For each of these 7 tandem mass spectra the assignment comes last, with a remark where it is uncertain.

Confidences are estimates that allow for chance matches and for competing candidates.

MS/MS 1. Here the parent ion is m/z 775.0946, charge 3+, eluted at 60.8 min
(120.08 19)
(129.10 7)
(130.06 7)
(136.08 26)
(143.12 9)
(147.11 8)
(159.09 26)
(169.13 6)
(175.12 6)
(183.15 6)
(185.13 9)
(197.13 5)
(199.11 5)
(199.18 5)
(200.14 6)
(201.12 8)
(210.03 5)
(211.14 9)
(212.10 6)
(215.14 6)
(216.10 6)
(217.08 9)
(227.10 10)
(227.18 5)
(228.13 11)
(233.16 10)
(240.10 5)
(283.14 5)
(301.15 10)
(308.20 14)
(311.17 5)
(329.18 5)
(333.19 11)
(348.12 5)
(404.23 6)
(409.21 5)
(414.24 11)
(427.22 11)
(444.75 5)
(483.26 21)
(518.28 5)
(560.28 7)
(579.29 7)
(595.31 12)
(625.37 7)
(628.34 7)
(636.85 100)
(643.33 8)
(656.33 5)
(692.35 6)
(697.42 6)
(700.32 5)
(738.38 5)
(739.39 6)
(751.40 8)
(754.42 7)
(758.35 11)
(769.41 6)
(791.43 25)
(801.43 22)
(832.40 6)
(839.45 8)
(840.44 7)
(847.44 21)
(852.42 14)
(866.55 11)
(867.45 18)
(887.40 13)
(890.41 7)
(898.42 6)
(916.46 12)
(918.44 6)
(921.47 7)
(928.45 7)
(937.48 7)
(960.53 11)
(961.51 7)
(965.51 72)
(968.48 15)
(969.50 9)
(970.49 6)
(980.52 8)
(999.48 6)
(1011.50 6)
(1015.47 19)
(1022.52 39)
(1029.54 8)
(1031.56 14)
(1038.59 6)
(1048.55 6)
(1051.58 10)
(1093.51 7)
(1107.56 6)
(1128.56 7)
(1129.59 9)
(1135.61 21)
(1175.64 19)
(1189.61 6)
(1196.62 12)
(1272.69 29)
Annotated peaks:
F immonium	120.08
y1	185.13
a2	233.16
int(PPI)	308.20
int(PLSE)	427.22
y8^2+	483.26
int(PLSEPA)	595.31
y5	625.37
y11-NH3^2+	628.34
y11^2+	636.85
y6	754.42
prec-NH3^3+	769.41
y8	965.51
b10	1051.58
y10	1175.64
y11	1272.69
Rank 1: FIPLSEPAPVPPIPNEQQLAR[Label:13C(6)15N(4)] (prob. 0.85)
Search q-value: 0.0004

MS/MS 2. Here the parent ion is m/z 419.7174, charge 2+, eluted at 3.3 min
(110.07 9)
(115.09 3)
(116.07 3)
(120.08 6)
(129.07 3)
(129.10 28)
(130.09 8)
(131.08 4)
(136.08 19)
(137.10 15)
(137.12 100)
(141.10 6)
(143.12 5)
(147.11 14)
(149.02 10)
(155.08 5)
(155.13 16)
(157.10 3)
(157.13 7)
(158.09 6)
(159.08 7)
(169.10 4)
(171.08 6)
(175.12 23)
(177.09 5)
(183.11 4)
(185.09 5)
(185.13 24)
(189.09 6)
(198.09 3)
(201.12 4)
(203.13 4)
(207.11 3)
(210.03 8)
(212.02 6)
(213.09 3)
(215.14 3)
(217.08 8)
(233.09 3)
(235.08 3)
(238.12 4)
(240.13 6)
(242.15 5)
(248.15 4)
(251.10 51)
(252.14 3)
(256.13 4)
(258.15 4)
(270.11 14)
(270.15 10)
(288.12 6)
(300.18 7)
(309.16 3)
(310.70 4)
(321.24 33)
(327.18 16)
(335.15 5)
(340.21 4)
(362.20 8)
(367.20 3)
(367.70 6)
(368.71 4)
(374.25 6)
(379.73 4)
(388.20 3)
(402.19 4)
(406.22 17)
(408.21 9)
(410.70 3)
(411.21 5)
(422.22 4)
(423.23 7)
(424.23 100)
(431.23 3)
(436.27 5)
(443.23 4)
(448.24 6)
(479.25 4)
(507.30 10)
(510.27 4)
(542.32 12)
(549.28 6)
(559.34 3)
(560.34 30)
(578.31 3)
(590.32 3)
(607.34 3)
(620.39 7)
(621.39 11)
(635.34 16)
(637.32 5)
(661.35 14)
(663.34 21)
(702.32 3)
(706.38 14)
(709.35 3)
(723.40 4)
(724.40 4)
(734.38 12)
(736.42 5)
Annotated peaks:
Y immonium	136.08
y1-H2O	137.12
y1	155.13
a2	251.10
y2-H2O	252.14
int(PGD)	270.11
y2	270.15
y3	327.18
y6^2+	362.20
y4-H2O	406.22
y4	424.23
y5-H2O	542.32
y5	560.34
y6-NH3	706.38
y6	723.40
Rank 1: DYK[Label:13C(6)15N(2)]PGDK[Label:13C(6)15N(2)] (prob. 0.99)
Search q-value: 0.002

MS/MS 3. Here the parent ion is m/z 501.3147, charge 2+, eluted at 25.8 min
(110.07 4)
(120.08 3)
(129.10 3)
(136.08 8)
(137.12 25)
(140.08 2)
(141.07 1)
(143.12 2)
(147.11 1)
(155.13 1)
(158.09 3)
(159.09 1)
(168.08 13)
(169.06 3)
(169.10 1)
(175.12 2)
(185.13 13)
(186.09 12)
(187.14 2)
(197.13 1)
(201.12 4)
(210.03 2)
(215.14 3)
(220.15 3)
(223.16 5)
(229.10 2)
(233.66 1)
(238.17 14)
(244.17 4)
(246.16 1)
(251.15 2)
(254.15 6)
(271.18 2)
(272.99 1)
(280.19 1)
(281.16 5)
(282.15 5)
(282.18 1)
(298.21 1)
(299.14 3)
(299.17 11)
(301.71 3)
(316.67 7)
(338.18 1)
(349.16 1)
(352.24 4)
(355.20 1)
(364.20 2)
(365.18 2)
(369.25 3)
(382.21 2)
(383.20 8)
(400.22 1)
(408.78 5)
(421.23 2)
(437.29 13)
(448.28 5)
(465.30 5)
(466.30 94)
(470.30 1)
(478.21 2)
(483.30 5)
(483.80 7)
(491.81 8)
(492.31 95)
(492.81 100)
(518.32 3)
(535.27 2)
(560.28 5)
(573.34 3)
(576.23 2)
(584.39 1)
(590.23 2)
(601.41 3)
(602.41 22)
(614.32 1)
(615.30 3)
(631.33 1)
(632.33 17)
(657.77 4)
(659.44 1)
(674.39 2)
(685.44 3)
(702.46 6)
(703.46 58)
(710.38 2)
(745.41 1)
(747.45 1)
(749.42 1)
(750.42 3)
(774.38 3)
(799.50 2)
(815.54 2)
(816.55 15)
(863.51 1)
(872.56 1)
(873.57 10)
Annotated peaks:
int(AP)	169.10
y1	185.13
y4^2+	233.66
int(APL)	282.18
y2	298.21
y8^2+	437.29
y4	466.30
prec-H2O^2+	492.31
prec-NH3^2+	492.81
b5-H2O	518.32
b8-H2O	799.50
y8	873.57
Rank 1: QK[Label:13C(6)15N(2)]LASAPLR[Label:13C(6)15N(4)] (prob. 0.60) / QK[Label:13C(6)15N(2)]LASPALR[Label:13C(6)15N(4)] (prob. 0.10)

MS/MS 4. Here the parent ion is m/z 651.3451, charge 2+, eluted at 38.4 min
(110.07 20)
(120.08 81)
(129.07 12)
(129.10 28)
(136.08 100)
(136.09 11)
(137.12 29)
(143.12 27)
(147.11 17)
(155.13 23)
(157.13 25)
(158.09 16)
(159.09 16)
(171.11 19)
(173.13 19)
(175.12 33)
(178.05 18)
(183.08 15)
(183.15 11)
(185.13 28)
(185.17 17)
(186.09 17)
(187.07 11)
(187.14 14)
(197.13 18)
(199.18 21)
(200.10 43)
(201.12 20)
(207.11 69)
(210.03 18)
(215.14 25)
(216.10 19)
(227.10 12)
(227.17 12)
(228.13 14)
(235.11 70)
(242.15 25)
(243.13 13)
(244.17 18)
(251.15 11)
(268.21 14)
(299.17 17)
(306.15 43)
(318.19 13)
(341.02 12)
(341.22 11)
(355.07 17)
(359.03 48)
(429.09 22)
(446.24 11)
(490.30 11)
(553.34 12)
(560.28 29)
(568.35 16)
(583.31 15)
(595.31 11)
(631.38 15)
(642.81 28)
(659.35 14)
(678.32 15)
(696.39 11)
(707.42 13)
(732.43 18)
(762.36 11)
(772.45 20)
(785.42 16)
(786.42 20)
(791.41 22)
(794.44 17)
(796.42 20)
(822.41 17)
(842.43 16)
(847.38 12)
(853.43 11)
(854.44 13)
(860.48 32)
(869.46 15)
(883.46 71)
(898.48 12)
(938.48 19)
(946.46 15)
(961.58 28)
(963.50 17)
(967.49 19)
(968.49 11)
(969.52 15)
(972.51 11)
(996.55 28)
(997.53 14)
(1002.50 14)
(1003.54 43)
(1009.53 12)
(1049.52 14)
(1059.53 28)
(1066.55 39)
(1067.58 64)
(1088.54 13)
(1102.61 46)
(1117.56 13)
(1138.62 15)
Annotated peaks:
Y immonium	136.08
y1-H2O	137.12
y1	155.13
a2	207.11
b2	235.11
y2	268.21
int(QGL)	299.17
b3	306.15
y5	553.34
y7	796.42
y8	883.46
y9	996.55
y10	1067.58
y11	1138.62
Rank 1: YAALSDQGLDIK[Label:13C(6)15N(2)] (prob. 0.99)
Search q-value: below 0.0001

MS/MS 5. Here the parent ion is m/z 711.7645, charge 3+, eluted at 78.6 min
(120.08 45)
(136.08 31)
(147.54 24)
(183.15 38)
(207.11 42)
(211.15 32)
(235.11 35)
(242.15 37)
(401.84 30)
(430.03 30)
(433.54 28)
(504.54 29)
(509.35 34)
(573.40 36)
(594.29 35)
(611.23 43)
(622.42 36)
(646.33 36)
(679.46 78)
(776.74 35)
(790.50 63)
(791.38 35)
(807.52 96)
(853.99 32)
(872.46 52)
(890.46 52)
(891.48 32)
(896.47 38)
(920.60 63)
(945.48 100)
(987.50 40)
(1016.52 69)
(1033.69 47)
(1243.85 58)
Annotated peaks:
Y immonium	136.08
a2	207.11
y4-NH3^2+	211.15
b2	235.11
int(LQ)	242.15
y5	509.35
y12^2+	622.42
y7	679.46
y8-NH3	790.50
b7	791.38
y8	807.52
b8-H2O	872.46
b8	890.46
y9	920.60
b9	987.50
y10	1033.69
Rank 1: AYLDQTVVPILLQGLAVLAK[Label:13C(6)15N(2)] (prob. 0.90)
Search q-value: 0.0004

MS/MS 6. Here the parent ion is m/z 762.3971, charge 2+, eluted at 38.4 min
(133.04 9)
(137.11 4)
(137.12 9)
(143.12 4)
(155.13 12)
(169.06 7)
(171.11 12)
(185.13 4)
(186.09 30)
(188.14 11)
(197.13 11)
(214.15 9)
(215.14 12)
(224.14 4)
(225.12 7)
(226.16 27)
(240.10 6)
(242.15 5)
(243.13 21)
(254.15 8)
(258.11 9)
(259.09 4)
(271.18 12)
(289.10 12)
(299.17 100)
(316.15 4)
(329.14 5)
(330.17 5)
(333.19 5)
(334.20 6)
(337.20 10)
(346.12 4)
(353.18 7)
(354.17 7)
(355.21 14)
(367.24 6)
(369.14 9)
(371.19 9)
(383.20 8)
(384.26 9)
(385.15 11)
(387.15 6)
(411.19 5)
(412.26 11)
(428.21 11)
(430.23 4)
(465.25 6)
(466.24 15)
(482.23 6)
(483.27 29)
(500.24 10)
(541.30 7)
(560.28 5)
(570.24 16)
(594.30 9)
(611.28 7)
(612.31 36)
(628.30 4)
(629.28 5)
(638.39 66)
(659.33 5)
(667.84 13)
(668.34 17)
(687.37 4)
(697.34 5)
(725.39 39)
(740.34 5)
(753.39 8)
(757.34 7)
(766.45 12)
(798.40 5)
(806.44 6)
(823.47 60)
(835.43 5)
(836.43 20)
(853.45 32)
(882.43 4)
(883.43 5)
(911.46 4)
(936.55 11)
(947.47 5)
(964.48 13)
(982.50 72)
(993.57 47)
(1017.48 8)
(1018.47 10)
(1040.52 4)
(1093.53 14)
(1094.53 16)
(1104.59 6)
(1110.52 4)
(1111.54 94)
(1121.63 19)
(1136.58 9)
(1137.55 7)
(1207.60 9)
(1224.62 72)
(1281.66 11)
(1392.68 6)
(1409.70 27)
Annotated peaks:
C(cam) immonium	133.04
y1	185.13
a2	215.14
b2-H2O	225.12
b2	243.13
int(QGL)	299.17
int(C[Carbamidomethyl]QG)	346.12
b3-H2O	385.15
b5-H2O	570.24
y6	638.39
b7-H2O	740.34
prec-H2O^2+	753.39
y7	766.45
y8-NH3	806.44
y8	823.47
y9	936.55
y10	993.57
y11-NH3	1104.59
y11	1121.63
y12	1281.66
Rank 1: ELC[Carbamidomethyl]QGLGQPGSVLR[Label:13C(6)15N(4)] (prob. 0.99)
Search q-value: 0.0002

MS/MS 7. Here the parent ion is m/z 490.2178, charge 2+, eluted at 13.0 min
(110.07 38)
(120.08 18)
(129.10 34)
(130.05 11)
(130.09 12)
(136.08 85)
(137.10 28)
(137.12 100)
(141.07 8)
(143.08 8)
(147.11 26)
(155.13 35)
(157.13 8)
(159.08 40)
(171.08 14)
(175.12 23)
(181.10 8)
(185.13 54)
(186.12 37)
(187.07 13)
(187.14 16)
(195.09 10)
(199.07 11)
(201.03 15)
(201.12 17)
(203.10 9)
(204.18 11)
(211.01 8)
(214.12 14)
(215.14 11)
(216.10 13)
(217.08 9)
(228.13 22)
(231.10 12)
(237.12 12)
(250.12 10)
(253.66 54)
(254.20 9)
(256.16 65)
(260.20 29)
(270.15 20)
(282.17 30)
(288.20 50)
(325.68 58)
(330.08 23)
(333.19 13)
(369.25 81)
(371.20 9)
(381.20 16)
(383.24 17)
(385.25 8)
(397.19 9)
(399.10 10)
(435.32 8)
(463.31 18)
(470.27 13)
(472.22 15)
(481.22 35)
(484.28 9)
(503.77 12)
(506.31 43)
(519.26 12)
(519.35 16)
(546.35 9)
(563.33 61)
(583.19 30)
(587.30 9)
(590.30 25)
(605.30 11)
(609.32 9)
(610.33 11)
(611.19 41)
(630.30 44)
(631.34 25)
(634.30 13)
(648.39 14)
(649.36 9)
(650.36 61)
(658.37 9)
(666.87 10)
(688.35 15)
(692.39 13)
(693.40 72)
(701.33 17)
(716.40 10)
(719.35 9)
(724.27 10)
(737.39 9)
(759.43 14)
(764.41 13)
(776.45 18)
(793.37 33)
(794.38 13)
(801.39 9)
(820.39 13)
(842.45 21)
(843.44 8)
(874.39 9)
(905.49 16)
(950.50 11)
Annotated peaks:
Y immonium	136.08
y1-H2O	137.12
y1	155.13
a2	159.08
b2	187.07
y2	254.20
y3	383.24
y6^2+	397.19
y4	470.27
prec-H2O^2+	481.22
y5	630.30
y6	793.37
Rank 1: DAYC[Carbamidomethyl]SEVK[Label:13C(6)15N(2)] (prob. 0.90)
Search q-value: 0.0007

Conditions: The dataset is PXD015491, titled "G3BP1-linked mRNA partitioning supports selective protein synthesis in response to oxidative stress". Taxonomy: Homo sapiens. Experimental condition: strain: PC-3; material: cells; extract: streptavidin pull-down of APEX-biotinylated proteins; silac mix: light empty-vector APEX control and heavy APEX-G3BP1. Digested with trypsin. MS instrument: Orbitrap Fusion Lumos | fragmentation: HCD.